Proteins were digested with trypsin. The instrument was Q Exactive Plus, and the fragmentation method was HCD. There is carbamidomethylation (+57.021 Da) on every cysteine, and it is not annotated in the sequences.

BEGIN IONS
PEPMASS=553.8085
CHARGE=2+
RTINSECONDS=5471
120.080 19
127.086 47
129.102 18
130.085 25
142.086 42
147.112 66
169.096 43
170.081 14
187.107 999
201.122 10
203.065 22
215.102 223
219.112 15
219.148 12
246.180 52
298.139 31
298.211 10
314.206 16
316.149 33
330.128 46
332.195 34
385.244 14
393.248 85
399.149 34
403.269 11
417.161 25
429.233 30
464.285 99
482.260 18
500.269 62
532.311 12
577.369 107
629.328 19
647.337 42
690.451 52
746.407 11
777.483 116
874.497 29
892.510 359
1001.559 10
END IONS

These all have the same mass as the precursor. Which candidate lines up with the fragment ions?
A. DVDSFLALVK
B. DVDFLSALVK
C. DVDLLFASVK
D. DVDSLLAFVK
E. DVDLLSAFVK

D
Matched ions (b and y): 8 for A, 6 for B, 6 for C, 11 for D and 8 for E.

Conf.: 0.99
Fragment matches: 120.080 -> immonium F, 129.102 -> y1-H2O+, 130.085 -> y1-NH3+, 147.112 -> y1+, 187.107 -> a2+, 201.122 -> internal SL, 203.065 -> internal DS, 215.102 -> b2+, 219.112 -> internal AF, 246.180 -> y2+, 298.139 -> internal DSL-H2O, 298.211 -> internal LLA, 314.206 -> internal SLL, 316.149 -> internal DSL, 330.128 -> b3+, 332.195 -> internal LAF, 385.244 -> internal SLLA, 393.248 -> y3+, 399.149 -> b4-H2O+, 417.161 -> b4+, 429.233 -> internal DSLL, 464.285 -> y4+, 577.369 -> y5+, 690.451 -> y6+, 777.483 -> y7+, 874.497 -> y8-H2O+, 892.510 -> y8+